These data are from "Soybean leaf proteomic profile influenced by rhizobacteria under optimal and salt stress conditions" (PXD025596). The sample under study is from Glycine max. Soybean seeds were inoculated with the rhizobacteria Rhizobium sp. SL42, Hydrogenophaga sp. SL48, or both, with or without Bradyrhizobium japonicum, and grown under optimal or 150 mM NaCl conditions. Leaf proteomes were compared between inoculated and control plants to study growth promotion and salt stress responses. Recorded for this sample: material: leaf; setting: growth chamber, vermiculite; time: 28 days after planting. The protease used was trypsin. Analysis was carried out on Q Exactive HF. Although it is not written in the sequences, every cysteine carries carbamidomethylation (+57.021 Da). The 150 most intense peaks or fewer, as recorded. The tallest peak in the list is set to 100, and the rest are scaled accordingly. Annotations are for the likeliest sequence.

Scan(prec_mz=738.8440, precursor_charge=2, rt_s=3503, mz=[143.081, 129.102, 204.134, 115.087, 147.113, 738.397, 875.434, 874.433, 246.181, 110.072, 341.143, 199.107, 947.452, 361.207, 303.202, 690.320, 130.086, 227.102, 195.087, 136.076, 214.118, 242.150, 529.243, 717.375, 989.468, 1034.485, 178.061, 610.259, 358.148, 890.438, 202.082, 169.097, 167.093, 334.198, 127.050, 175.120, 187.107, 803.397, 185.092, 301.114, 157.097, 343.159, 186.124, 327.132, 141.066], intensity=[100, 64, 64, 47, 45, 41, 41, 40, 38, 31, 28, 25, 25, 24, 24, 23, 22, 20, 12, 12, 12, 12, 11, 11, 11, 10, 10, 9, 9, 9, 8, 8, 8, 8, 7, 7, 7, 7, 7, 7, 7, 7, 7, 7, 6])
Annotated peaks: 147.113 y1 +K, 246.181 y2 +V, 361.207 y3 +D, 690.320 y6 +DDV, 803.397 y7 +I, 890.438 y8 +S, 947.452 y9 +G, 1034.485 y10 +S, 143.081 b2 +AA, 214.118 b3 +A, 129.102 y1-H2O, 130.086 y1-NH3, 115.087 a2, 186.124 a3, 202.082 NS internal, 301.114 ADN internal
Match: AAADNSGSIDDVDVK
Estimated confidence: 0.99
Elemental formula: C59H97N17O27
Share of listed intensity explained: 48%
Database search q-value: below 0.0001
Observed mass: 1475.673 Da
Residues the ladder does not order: D4-N5, D10-V12